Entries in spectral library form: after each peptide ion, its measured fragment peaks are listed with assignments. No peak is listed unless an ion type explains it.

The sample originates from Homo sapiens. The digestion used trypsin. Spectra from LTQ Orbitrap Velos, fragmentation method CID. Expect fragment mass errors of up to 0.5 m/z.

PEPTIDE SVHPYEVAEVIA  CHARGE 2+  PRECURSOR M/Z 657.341
<peaks>
1. 431.42 ... 0.02 = y(4)
2. 506.87 ... 0.09 = b(9)++
3. 547.44 ... 0.16 = b(10)-H2O++
4. 556.44 ... 1.00 = b(10)++ or a(5)
5. 604.00 ... 0.29 = b(11)-H2O++
6. 613.10 ... 0.72 = b(11)++
7. 648.26 ... 0.12 = parent-H2O++
8. 883.63 ... 0.03 = b(8)
9. 884.68 ... 0.01 = b(8) M+1
10. 1012.49 ... 0.12 = b(9)
11. 1013.64 ... 0.08 = b(9) M+1
12. 1093.60 ... 0.02 = b(10)-H2O
13. 1111.80 ... 0.40 = b(10)
</peaks>
Confidence: firm

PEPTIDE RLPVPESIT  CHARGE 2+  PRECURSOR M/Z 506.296
<peaks>
1. 233.25 ... 0.02 = y(2)
2. 437.91 ... 1.00 = b(8)-H2O++
3. 446.96 ... 0.53 = b(8)++
4. 466.46 ... 0.33 = b(4)
5. 467.41 ... 0.06 = b(4) M+1
6. 497.55 ... 0.43 = parent-H2O++
7. 546.41 ... 0.28 = y(5)
8. 547.36 ... 0.06 = y(5) M+1
9. 692.51 ... 0.05 = b(6)
10. 761.63 ... 0.07 = b(7)-H2O
11. 762.76 ... 0.02 = b(7)-H2O M+1
12. 779.67 ... 0.10 = b(7)
13. 780.57 ... 0.04 = b(7) M+1
14. 892.73 ... 0.10 = b(8)
15. 893.88 ... 0.03 = b(8) M+1
</peaks>
Confidence: good

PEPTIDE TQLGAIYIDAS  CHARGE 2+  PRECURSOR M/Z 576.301
<peaks>
1. 405.07 ... 0.33 = y(4)
2. 471.22 ... 0.40 = b(5)
3. 567.51 ... 1.00 = parent-H2O++
4. 584.36 ... 0.25 = b(6)
5. 681.41 ... 0.24 = y(6)
6. 860.68 ... 0.40 = b(8)
</peaks>
Confidence: firm

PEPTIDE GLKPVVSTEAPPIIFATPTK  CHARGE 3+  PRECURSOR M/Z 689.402
<peaks>
1. 345.33 ... 0.03 = y(3)
2. 446.40 ... 0.03 = y(4)
3. 517.39 ... 0.02 = y(5)
4. 543.11 ... 1.00 = y(10)++
5. 578.44 ... 0.05 = y(11)++
6. 594.53 ... 0.03 = b(6)
7. 811.17 ... 0.07 = b(16)++
8. 861.83 ... 0.08 = b(17)++
9. 911.66 ... 0.06 = b(9)
10. 982.71 ... 0.23 = b(10)
11. 983.72 ... 0.10 = b(10) M+1
12. 987.77 ... 0.10 = y(9)
13. 1084.80 ... 0.21 = y(10)
14. 1085.97 ... 0.16 = y(10) M+1
</peaks>
Confidence: firm